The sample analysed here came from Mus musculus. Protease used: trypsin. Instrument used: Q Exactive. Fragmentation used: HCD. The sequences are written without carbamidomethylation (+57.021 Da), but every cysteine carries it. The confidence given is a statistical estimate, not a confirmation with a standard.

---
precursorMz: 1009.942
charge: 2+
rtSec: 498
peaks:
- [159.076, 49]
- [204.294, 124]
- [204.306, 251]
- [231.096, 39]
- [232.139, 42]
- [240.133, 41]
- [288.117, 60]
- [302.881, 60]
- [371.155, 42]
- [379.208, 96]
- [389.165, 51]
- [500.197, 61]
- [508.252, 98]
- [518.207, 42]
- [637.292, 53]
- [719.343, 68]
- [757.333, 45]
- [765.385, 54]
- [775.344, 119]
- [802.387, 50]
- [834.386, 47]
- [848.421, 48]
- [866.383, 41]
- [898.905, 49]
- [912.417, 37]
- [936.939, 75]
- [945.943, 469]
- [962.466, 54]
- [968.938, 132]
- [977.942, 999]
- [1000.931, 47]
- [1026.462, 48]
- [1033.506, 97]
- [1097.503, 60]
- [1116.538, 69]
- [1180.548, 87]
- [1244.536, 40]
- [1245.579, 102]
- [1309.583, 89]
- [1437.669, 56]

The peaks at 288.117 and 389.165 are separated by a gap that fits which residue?
Subtraction gives 101.048, which matches the residue mass of threonine (T) (101.048).

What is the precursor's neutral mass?
M = (m/z − 1.00728) × 2 = 2017.869 Da.

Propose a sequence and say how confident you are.
* SAETEKEM[Oxidation]ANM[Oxidation]KEEFGR (prob. 0.99)

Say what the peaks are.
232.139 is y2 | 379.208 is y3 | 508.252 is y4 | 637.292 is y5 | 765.385 is y6 | 912.417 is y7 | 1026.462 is y8 | 1097.503 is y9 | 1244.536 is y10 | 866.383 is y14^2 | 159.076 is b2 | 288.117 is b3 | 389.165 is b4 | 518.207 is b5 | 775.344 is b7 | 848.421 is y7-64 | 962.466 is y8-64 | 1033.506 is y9-64 | 1309.583 is y11-64 | 1437.669 is y12-64 | 834.386 is y14-64^2 | 371.155 is b4-18 | 500.197 is b5-18 | 757.333 is b7-18 | 977.942 is prec-64^2 | 1000.931 is prec-18^2

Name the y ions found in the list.
y2, y3, y4, y5, y6, y7, y8, y9, y10 and y14.